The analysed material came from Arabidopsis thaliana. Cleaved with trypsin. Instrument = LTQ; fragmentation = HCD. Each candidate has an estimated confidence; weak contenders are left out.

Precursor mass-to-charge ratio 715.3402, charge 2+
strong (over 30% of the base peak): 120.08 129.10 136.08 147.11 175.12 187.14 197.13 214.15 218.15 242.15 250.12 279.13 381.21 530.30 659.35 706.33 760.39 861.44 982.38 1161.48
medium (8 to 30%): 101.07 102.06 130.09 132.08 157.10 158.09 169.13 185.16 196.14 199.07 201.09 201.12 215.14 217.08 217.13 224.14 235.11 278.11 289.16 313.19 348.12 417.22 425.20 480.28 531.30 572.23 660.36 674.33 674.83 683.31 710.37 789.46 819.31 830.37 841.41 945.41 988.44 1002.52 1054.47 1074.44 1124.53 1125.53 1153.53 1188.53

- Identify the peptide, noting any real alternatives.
  QLAEM(ox)MTEVYAK
Probability: 99%

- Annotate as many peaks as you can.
  101.07 is a1, 102.06 is immonium E, 129.10 is y1-18, 130.09 is y1-17, 136.08 is immonium Y, 147.11 is y1, 201.12 is y2-17, 214.15 is a2, 218.15 is y2, 224.14 is b2-18, 242.15 is b2, 313.19 is b3, 348.12 is int. AEM(ox), 381.21 is y3, 425.20 is b4-17, 480.28 is y4, 572.23 is b5-17, 706.33 is parent-18(2+), 710.37 is y6, 841.41 is y7, 988.44 is y8, 1124.53 is y10-64, 1125.53 is y10-64 isotope, 1188.53 is y10

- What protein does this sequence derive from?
  UDP-D-apiose/UDP-D-xylose synthase 1 (AXS1, Q9ZUY6), residues 300 to 311; number of other genes with the same peptide: 3.

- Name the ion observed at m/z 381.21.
  m/z 381.21 is due to y3, that is, the last 3 residues (YAK), charge 1+.

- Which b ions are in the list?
  b2 and b3.

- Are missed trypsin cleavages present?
  No, none.